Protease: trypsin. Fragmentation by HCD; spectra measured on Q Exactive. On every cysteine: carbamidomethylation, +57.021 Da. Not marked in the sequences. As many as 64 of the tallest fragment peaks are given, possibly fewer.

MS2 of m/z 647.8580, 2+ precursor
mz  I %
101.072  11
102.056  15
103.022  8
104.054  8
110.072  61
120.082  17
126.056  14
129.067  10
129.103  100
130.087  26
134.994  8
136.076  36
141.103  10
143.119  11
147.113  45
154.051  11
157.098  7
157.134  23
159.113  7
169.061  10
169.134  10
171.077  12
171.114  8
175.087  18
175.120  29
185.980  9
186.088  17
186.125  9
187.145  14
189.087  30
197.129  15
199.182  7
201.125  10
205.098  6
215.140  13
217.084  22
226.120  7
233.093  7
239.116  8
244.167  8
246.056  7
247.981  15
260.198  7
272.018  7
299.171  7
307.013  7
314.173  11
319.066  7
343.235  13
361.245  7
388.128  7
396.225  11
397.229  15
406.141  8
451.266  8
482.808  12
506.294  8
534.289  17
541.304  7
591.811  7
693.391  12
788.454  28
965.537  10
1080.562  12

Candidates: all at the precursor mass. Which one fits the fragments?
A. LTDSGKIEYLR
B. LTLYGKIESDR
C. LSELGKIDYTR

Candidate A.

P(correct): 0.99
Peak labels:
m/z 102.056: immonium E
m/z 136.076: immonium Y
m/z 175.120: y1
m/z 187.145: a2
m/z 197.129: b2-H2O
m/z 215.140: b2
m/z 451.266: y3
m/z 693.391: y5
m/z 965.537: y8
m/z 1080.562: y9